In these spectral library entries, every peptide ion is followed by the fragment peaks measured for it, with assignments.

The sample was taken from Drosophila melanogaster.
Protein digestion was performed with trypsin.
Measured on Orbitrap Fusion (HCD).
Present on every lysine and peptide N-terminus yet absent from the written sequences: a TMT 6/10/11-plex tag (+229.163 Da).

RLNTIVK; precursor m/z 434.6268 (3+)
187.144 0.04
193.639 0.10 [b1^2]
206.660 0.07
218.150 0.06
219.147 0.07
221.160 0.06
230.170 0.29 [whole tag]
236.184 0.05
255.168 0.04
258.695 0.04
277.679 0.04
284.692 0.04
293.205 0.05
305.692 0.04
307.203 0.06 [b3^2]
321.716 0.06
335.216 0.07
335.714 0.08
340.208 0.03
343.729 0.47
344.249 0.06
348.721 0.08 [b4-H2O^2]
357.727 0.16 [b4^2]
369.245 0.17
376.276 0.67 [y1]
378.258 0.08
386.272 0.05 [b1]
392.256 0.04
400.271 0.24
413.777 0.04
414.268 0.11 [b5^2]
419.952 0.07
449.806 0.04
454.334 0.06
463.803 0.08 [b6^2]
472.808 0.08
475.344 1.00 [y2]
482.329 0.20 [b2-NH3]
499.356 0.04 [b2]
536.856 0.06
564.362 0.05
568.377 0.05
572.375 0.13
572.875 0.28
588.429 0.17 [y3]
596.372 0.37 [b3-NH3]
613.399 0.04 [b3]
653.394 0.08
669.425 0.13
679.409 0.07
686.452 0.09 [a4]
689.477 0.05 [y4]
696.437 0.05 [b4-H2O]
697.420 0.31 [b4-NH3]
714.447 0.10 [b4]
783.507 0.04
799.536 0.13 [a5]
810.504 0.06 [b5-NH3]
827.531 0.09 [b5]
898.605 0.09 [a6]
926.600 0.05 [b6]
985.617 0.04
987.614 0.06
991.632 0.05
Conf.: very strong, 99%

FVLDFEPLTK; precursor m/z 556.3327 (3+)
120.081 0.39 [imm. F]
136.076 0.03
147.076 0.01
173.390 0.03
175.119 0.02
176.159 0.01
181.097 0.02
183.149 0.27 [int. PL-CO]
211.144 0.09 [int. PL]
229.118 0.03 [int. LD]
230.170 0.23 [whole tag]
233.128 0.01
235.107 0.05
277.118 0.02 [int. FE]
312.191 0.02 [int. PLT]
335.228 0.06 [y4-H2O^2]
343.254 0.04
344.233 0.07 [y4^2]
349.243 0.06 [a1]
376.275 0.32 [y1]
377.238 0.21 [b1]
402.254 0.01
414.291 0.01
430.285 0.02
433.296 0.05
448.312 0.05 [a2]
459.313 0.02 [y2-H2O]
476.306 0.24 [b2]
477.323 0.78 [y2]
487.306 0.03
501.240 0.01
505.317 0.04
515.339 0.04
545.331 0.02
546.380 0.01
572.395 0.04 [y3-H2O]
589.389 0.14 [b3]
590.408 0.26 [y3]
600.391 0.03
606.417 0.03
618.401 0.05
632.432 0.02
648.309 0.05
669.449 0.04 [y4-H2O]
678.402 0.09
687.459 0.41 [y4]
701.441 0.01
704.417 1.00 [b4]
712.306 0.01
729.433 0.08
731.487 0.03
761.394 0.01
798.490 0.02 [y5-H2O]
802.433 0.03
823.491 0.08 [a5]
824.494 0.08
842.516 0.02
851.485 0.21 [b5]
938.519 0.02
952.531 0.06 [a6]
980.527 0.19 [b6]
Conf.: very strong, 99%